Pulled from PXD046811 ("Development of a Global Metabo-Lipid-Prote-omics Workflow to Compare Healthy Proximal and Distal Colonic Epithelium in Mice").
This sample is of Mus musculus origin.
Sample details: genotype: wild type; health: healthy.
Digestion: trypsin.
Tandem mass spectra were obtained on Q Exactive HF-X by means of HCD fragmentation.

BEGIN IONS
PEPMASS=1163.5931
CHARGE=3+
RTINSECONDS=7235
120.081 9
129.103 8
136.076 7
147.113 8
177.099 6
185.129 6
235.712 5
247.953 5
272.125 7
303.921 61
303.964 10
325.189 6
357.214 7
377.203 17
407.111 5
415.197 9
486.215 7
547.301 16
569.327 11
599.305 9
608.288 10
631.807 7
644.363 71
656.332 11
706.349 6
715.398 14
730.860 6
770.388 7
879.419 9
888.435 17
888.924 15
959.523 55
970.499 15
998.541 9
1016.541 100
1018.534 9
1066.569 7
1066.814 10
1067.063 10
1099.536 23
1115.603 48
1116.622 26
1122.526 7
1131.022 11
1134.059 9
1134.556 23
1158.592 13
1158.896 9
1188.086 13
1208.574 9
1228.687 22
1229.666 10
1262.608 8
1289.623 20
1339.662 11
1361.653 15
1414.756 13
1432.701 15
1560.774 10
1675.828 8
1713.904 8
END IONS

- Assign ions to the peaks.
  imm. F (120.081); y1-H2O+ (129.103); imm. Y (136.076); y1+ (147.113); internal-AL (185.129); y3+ (377.203); internal-PAMW (486.215); y5+ (547.301); internal-PAMWL (599.305); b11++ (631.807); y6+ (644.363); b6+ (656.332); y7+ (715.398); b7+ (770.388); b16-H2O++ (879.419); b16++ (888.435); y9+ (959.523); b9+ (970.499); y10-H2O+ (998.541); y10+ (1016.541); b10+ (1099.536); y11+ (1115.603); b20-NH3++ (1122.526); b20++ (1131.022); y12+ (1228.687); b11+ (1262.608); b12+ (1361.653); y13+ (1414.756); b13+ (1432.701); b14+ (1560.774); y16+ (1713.904)

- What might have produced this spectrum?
  1. AREALDNTVEYVAQNTPAMWLVGPFAPGITEK, secure, 99%